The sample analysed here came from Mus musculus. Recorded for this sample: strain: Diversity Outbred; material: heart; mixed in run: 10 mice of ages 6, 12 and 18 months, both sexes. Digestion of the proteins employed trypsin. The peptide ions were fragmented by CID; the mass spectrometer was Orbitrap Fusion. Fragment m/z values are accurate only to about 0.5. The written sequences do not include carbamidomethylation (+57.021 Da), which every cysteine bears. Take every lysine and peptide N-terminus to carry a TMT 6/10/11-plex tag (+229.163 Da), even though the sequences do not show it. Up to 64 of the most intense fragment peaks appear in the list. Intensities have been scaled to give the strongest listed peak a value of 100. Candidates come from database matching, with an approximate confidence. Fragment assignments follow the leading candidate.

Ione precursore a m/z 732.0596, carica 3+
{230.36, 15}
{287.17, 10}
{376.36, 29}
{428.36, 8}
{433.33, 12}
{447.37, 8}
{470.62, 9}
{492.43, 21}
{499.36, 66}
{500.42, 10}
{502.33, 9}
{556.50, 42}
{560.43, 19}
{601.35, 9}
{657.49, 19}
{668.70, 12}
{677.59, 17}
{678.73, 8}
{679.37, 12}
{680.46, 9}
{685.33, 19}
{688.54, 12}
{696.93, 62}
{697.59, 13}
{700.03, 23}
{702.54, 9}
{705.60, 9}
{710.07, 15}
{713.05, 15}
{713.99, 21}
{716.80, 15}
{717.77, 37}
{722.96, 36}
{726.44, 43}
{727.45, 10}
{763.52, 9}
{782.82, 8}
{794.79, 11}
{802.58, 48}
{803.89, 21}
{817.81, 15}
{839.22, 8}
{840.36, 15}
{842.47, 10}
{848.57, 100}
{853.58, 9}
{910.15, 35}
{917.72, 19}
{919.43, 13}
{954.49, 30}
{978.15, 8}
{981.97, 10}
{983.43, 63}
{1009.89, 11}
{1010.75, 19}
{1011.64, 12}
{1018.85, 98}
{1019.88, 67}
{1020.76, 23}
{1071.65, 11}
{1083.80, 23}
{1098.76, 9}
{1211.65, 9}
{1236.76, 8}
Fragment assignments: b1 = 287.17, y1 = 376.36, b3 = 499.36, b3 isotope = 500.42, y8++ = 556.50, y3 = 560.43, y10++ = 677.59, y4 = 688.54, b12++ = 696.93, y11++ = 713.05, prec-H2O+++ = 726.44, y12++ = 763.52, y5 = 802.58, y14++ = 848.57, b15++ = 853.58, b16++ = 910.15, y16++ or b8 = 954.49, b9 = 1083.80
Top candidate: GPDGLTALEATDNQAIK with a sodium ion in place of a proton (+21.982 Da) (unlocalised)
Probability correct: 0.90
Competing matches: none